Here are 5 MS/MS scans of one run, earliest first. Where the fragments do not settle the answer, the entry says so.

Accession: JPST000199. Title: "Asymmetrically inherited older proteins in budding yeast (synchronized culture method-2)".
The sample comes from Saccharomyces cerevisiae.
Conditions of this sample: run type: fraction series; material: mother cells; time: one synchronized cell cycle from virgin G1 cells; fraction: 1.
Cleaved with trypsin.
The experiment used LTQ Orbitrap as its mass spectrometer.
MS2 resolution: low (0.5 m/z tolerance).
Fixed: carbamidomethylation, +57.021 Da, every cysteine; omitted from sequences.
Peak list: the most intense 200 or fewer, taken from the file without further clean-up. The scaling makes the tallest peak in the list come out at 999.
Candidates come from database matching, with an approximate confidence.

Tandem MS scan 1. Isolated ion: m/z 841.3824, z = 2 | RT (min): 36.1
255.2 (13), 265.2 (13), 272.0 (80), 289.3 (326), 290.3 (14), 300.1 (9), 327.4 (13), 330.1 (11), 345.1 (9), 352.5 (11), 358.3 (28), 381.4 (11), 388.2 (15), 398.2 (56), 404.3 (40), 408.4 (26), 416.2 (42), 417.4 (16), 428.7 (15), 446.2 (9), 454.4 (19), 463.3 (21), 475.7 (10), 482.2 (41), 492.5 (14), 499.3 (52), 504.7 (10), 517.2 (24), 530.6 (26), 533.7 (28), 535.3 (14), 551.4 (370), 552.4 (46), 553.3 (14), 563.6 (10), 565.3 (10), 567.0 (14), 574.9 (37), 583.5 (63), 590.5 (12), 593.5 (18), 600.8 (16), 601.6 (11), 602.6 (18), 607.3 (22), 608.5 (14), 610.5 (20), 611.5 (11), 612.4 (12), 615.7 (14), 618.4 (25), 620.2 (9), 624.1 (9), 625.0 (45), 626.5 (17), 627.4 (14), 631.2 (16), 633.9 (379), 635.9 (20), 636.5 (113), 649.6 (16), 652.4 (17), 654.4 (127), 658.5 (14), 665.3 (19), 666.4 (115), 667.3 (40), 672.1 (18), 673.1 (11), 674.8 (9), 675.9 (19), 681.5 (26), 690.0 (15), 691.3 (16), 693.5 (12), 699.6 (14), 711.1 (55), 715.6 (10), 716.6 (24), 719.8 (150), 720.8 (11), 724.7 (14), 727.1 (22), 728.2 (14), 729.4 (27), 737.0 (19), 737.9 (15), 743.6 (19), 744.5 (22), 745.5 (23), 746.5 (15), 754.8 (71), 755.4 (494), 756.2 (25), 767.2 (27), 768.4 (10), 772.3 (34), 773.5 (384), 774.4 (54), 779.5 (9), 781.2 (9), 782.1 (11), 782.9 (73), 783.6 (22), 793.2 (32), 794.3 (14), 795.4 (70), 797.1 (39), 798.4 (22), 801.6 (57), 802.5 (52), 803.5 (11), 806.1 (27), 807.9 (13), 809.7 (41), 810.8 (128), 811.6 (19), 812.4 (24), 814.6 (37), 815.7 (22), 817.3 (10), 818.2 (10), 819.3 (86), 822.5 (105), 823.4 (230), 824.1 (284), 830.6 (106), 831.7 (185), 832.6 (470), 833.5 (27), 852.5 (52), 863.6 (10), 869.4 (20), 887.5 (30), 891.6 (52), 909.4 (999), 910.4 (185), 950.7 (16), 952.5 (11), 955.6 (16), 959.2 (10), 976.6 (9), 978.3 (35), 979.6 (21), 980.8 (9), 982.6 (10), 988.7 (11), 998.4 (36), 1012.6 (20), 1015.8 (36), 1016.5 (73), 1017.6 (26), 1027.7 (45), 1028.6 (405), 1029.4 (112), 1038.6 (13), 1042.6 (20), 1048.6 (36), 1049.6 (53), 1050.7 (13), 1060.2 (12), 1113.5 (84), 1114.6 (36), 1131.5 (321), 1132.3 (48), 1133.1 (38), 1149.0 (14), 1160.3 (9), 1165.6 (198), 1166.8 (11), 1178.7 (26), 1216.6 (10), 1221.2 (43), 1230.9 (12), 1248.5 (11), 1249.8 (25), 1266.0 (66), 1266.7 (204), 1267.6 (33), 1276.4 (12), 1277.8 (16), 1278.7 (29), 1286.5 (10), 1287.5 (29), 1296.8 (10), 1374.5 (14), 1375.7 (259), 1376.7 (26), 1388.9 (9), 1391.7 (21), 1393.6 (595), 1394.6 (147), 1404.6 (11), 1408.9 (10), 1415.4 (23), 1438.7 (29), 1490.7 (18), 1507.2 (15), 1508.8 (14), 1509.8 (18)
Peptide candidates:
- NSSGDNAGFEWWRR - likely, 70%
Peaks accounted for:
1393.6,y11
289.3,b3
1165.6,b11
814.6,y5-H2O
1375.7,y11-H2O
272.0,b3-NH3
822.5,a9
1166.8,b11 M+1
1394.6,y11 M+1

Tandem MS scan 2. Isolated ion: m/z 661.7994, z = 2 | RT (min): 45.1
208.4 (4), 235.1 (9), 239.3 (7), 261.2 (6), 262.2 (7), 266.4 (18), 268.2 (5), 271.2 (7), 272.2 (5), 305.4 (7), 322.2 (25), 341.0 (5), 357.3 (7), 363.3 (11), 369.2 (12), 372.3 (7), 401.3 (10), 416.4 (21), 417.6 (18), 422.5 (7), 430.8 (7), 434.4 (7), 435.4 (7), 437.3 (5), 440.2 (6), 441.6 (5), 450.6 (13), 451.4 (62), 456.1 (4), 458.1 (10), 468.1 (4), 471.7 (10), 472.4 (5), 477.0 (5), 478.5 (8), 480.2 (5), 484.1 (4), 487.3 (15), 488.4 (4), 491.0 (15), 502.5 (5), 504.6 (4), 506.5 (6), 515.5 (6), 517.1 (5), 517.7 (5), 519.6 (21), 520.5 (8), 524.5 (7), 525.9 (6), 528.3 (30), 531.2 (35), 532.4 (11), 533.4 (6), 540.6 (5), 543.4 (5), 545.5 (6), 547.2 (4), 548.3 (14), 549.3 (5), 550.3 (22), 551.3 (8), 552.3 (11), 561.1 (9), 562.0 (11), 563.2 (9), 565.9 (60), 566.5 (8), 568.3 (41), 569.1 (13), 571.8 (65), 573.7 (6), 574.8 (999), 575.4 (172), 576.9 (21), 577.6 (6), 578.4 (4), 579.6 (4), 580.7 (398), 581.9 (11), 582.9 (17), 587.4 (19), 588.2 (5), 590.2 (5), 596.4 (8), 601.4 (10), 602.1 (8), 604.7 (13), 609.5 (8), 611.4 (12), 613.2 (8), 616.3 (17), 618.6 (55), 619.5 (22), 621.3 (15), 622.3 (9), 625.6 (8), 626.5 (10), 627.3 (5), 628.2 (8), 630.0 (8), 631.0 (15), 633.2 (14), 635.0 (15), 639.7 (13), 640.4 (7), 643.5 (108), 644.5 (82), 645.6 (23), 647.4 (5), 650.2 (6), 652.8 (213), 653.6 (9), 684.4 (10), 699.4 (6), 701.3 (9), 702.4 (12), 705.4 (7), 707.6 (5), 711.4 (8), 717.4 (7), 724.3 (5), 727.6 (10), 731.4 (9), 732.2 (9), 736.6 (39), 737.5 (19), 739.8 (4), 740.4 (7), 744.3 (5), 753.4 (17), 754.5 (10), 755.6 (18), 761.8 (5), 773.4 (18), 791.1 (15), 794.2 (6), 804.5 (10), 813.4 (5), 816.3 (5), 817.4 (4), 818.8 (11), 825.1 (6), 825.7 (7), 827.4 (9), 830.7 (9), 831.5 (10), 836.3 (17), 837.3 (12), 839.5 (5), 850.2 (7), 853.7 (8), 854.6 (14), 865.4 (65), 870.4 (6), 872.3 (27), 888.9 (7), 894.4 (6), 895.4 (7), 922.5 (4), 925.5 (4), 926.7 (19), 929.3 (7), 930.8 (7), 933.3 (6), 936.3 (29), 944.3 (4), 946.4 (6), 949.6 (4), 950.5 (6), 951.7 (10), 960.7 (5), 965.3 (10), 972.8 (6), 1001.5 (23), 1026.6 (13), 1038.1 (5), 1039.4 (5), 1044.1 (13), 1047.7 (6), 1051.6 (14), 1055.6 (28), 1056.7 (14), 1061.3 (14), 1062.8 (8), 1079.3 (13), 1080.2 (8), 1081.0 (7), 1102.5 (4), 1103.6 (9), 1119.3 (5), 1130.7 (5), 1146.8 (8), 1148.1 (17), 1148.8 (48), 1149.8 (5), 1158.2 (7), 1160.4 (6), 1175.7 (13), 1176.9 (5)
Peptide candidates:
- SSPDAEDAVEFR - near certain, 99%
Molecular formula: C55H83N15O23
Calculated monoisotopic mass: 1321.5786 Da
Matched intensity: 38%
Bond coverage: 8 of 11
Protein match: MAP-homologous protein 1 (MHP1, P43638)
Organism: Saccharomyces cerevisiae
Peaks accounted for:
322.2,y2
451.4,y3
550.3,y4
736.6,y6
865.4,y7
936.3,y8
574.8,y10++
618.6,y11++
872.3,b9
1001.5,b10
652.8,p-H2O++
551.3,y4 M+1
737.5,y6 M+1

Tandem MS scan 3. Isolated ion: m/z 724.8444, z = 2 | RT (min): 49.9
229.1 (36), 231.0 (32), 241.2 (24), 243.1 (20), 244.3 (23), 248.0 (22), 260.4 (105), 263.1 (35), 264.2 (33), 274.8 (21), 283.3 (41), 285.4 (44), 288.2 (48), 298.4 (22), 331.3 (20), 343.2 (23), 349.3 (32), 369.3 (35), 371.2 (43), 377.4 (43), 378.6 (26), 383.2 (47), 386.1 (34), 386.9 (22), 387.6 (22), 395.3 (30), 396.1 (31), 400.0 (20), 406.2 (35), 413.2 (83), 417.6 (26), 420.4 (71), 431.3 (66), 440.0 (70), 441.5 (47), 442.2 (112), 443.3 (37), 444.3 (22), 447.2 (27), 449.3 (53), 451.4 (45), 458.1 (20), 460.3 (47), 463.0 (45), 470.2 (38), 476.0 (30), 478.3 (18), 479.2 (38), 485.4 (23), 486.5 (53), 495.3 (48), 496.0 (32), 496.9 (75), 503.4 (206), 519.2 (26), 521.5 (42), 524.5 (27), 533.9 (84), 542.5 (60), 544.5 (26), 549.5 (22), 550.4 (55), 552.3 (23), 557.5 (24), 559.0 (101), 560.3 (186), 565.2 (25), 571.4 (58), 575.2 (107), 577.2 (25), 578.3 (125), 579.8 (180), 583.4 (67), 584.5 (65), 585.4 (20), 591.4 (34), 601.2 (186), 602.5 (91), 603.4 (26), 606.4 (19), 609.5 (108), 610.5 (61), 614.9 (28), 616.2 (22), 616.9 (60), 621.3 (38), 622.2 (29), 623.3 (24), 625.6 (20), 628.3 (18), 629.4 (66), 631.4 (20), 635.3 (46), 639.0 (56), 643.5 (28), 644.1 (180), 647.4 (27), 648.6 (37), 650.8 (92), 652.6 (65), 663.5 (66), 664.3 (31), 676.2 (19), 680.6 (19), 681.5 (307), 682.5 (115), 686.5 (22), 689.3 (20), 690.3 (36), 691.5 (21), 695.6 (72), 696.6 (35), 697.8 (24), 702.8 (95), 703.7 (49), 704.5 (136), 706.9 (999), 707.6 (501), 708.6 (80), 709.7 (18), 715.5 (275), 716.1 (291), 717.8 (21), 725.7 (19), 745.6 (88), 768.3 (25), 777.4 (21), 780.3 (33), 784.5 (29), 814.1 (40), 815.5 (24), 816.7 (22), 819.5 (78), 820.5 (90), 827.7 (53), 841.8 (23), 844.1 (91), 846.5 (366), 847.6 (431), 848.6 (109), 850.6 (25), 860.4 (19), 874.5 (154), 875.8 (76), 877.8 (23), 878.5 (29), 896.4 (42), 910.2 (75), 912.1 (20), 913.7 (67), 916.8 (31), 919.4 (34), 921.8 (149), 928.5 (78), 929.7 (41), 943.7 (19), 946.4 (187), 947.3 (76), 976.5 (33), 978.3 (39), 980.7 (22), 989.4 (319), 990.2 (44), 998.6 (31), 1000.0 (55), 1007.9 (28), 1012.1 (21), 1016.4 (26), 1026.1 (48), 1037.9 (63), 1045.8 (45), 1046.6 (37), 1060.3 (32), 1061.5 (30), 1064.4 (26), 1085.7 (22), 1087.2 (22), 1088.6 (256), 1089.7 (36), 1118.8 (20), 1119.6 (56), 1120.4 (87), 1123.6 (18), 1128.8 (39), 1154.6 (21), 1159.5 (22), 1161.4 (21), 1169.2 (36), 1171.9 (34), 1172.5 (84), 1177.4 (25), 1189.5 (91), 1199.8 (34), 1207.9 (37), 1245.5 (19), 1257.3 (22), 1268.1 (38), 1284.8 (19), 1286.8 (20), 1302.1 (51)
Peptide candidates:
- GSSEVDEEINEIK - near certain, 99%
Molecular formula: C59H97N15O27
Calculated monoisotopic mass: 1447.6678 Da
Matched intensity: 21%
Bond coverage: 7 of 12
Protein match: Monothiol glutaredoxin-6 (GRX6, Q12438)
Organism: Saccharomyces cerevisiae
Peaks accounted for:
260.4,y2
503.4,y4
745.6,y6
874.5,y7
989.4,y8
1088.6,y9
609.5,y10++
460.3,b5
575.2,b6
704.5,b7
946.4,b9
1189.5,b11
644.1,y11-H2O++
343.2,b4-H2O
442.2,b5-H2O
928.5,b9-H2O
1172.5,b11-NH3
716.1,p-H2O++
443.3,b5-H2O M+1
947.3,b9 M+1
990.2,y8 M+1
1089.7,y9 M+1

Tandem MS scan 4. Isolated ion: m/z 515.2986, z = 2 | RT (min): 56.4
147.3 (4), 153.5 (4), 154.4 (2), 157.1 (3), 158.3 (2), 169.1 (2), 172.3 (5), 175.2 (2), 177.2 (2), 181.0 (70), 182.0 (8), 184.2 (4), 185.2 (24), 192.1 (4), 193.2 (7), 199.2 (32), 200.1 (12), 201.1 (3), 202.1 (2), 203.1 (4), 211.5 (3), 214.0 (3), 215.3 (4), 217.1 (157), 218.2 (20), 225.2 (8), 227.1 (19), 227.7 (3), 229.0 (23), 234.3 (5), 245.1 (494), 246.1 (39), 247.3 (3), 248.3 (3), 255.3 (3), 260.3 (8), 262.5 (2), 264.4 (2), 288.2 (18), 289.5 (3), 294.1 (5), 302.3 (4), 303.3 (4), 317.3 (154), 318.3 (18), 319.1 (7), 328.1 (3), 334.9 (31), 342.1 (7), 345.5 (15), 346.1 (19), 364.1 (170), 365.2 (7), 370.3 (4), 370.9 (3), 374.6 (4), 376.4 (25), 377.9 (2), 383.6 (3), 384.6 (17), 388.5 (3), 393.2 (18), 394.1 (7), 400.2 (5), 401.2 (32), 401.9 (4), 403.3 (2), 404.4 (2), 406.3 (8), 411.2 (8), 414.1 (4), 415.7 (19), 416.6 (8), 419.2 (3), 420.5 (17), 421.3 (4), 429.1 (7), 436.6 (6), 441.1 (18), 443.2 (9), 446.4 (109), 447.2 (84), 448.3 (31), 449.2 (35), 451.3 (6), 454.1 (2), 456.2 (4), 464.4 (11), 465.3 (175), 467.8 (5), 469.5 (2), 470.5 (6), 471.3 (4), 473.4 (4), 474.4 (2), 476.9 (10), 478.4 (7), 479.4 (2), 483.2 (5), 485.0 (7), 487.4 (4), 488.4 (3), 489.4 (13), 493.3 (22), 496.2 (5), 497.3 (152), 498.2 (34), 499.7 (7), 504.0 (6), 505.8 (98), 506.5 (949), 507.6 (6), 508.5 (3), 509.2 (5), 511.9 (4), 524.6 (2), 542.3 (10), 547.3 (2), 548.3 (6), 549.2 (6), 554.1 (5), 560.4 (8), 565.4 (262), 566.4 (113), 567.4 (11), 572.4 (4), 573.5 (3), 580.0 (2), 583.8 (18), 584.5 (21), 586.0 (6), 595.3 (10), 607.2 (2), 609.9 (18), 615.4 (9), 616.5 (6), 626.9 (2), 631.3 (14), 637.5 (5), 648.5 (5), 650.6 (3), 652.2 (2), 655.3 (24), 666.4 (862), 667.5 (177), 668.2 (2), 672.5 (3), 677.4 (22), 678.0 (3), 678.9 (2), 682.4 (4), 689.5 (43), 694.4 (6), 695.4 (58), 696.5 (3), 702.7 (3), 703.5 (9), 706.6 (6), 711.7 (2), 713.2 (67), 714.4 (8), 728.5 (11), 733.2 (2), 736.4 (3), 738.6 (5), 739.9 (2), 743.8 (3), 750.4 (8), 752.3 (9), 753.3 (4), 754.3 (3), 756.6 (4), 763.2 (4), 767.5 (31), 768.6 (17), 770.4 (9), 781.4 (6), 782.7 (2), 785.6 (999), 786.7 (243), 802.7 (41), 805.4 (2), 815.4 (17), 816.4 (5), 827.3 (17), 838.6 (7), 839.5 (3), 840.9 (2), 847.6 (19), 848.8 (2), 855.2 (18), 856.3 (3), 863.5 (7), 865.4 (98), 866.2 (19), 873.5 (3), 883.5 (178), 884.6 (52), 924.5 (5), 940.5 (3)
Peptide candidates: unidentified

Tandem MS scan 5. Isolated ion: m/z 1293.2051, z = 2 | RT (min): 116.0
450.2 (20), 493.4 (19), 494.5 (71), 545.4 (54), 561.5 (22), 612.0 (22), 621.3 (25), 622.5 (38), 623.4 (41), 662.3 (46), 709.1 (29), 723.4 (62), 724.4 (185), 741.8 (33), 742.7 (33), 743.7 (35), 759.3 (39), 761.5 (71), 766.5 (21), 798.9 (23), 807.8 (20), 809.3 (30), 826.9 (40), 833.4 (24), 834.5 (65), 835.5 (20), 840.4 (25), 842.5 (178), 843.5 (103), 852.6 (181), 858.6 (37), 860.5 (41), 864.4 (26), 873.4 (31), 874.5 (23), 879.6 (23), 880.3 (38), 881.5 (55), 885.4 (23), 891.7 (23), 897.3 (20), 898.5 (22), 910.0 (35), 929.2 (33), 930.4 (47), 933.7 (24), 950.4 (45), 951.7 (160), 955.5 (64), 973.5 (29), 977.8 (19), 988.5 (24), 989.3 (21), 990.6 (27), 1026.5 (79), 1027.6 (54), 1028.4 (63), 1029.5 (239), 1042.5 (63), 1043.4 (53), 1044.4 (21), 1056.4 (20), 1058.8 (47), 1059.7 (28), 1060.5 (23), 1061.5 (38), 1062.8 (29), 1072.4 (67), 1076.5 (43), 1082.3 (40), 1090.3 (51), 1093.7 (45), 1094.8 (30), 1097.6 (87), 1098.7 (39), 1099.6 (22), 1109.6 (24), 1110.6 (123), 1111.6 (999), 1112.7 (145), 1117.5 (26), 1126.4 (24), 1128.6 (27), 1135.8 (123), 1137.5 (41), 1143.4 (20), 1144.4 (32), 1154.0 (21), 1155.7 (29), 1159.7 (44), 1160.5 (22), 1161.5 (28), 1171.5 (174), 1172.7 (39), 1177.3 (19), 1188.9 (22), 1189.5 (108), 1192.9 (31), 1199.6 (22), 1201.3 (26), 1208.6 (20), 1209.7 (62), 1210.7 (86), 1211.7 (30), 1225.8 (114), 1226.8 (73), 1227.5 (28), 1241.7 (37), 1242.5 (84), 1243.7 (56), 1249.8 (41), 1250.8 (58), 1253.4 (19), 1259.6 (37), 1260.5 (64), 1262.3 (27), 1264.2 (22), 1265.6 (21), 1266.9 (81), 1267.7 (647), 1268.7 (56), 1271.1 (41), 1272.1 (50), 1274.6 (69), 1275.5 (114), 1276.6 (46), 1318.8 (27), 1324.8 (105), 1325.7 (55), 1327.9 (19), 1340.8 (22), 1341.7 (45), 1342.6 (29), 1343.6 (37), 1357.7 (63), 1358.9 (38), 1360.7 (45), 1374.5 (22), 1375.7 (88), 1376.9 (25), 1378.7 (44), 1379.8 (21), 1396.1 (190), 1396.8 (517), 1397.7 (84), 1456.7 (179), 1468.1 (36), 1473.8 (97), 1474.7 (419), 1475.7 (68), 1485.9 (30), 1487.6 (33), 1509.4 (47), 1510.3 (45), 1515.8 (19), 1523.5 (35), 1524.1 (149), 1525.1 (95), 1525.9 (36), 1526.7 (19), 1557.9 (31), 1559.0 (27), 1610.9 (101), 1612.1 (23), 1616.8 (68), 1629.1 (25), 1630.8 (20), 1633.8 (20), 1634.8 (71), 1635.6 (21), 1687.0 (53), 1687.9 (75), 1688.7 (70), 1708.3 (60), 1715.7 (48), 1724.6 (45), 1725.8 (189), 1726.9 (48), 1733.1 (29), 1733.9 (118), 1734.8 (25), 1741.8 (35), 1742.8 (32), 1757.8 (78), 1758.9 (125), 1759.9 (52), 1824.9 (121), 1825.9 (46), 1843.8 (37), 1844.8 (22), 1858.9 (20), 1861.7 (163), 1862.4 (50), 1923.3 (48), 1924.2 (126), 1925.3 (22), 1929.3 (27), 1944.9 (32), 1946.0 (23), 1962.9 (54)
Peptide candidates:
- STTIIQTVSPPSPPLDVHATPLASR - toss-up, 60%
Peaks accounted for:
852.6,y8
951.7,y9
1557.9,y15
1733.9,b17
1097.6,a11
1924.2,b19-H2O or y19-H2O
1559.0,y15 M+1
1734.8,b17 M+1